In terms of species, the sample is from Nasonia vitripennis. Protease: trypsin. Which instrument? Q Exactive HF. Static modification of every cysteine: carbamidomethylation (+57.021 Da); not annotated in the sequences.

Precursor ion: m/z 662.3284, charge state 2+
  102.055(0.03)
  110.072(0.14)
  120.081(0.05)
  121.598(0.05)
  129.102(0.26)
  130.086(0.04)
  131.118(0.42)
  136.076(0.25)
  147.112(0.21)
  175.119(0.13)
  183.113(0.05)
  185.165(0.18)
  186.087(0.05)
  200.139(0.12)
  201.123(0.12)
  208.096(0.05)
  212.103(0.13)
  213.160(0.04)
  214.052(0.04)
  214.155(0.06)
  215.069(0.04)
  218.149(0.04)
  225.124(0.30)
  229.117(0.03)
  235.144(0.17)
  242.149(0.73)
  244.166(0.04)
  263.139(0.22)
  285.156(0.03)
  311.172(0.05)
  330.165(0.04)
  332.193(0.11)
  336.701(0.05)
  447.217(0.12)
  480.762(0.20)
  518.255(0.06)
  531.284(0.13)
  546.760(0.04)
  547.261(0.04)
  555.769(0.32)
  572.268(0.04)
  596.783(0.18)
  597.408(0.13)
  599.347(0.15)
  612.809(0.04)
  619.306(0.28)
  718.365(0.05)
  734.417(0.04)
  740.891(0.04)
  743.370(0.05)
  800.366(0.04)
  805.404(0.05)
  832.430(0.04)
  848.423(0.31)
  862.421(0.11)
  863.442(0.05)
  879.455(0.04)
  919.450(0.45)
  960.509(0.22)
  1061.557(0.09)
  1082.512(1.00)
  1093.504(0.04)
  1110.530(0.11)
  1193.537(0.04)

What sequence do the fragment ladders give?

Neutral mass 1322.642 Da (precursor m/z 662.3284, 2+).

y ladder from the C-terminus, baseline water + proton = 19.018:
y1 147.112: +128.094 = K
y2 218.149: +71.037 = A
y3 332.193: +114.044 = N
y4 447.217: +115.024 = D
y5 518.255: +71.038 = A
y6 619.306: +101.051 = T
y7 718.365: +99.059 = V
y8 805.404: +87.039 = S
y9 862.421: +57.017 = G
y10 919.450: +57.029 = G
y11 1082.512: +163.062 = Y
Beyond the last y ion, up to the whole peptide (MH+): 241.14 = a gap that could be L/I + Q

Reading, N- to C-terminus: (241.14 Da)YGGSVTADNAK (unresolved stretches are given as masses).

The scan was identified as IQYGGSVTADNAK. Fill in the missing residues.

The gap of 241.14 is IQ, calculated 241.143.
The whole peptide comes to 1322.647 Da, against 1322.642 measured.

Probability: 99%
Peak assignments: 129.102 = y1-18 | 130.086 = y1-17 | 136.076 = immonium Y | 147.112 = y1 | 186.087 = NA internal | 200.139 = y2-18 | 201.123 = y2-17 | 214.155 = a2 | 218.149 = y2 | 225.124 = b2-17 | 242.149 = b2 | 332.193 = y3 | 447.217 = y4 | 518.255 = y5 | 596.783 = y12-18(2+) | 619.306 = y6 | 718.365 = y7 | 805.404 = y8 | 862.421 = y9 | 919.450 = y10 | 1082.512 = y11 | 1193.537 = y12-17